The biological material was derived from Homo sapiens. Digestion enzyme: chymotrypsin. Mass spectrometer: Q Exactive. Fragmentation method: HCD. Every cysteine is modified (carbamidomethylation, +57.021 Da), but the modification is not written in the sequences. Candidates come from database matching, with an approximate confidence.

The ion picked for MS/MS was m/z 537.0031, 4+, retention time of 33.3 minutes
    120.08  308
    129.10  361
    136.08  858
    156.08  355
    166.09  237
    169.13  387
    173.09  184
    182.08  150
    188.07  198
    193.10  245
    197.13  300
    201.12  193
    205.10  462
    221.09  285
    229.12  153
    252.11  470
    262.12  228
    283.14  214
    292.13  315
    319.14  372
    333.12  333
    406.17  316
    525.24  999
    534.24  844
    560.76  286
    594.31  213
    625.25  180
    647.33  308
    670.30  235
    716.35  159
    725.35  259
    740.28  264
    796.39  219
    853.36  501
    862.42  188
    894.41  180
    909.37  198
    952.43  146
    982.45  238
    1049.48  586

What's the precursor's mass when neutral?
The m/z less the proton mass (1.00728), all multiplied by 4, is 2143.983 Da.

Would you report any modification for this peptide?
No modification to report.

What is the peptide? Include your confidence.
1. NHPGQISAGYAPVLDCHTAH [0.99]

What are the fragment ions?
156.08 y(1)+, 625.25 y(5)+, 740.28 y(6)+, 853.36 y(7)+, 952.43 y(8)+, 1049.48 y(9)+, 525.24 y(9)++, 560.76 y(10)++, 252.11 b(2)+, 534.24 b(5)+, 647.33 b(6)+, 862.42 b(9)+, 716.35 b(7)-H2O+, 169.13 internal-PV-CO, 173.09 internal-TA, 193.10 internal-GY-CO, 197.13 internal-PV, 201.12 internal-IS, 221.09 internal-GY, 229.12 internal-LD, 283.14 internal-PGQ, 292.13 internal-AGY, 136.08 imm(Y)

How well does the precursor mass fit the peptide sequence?
The theoretical m/z is 537.0037, which gives an error of -1.2 ppm.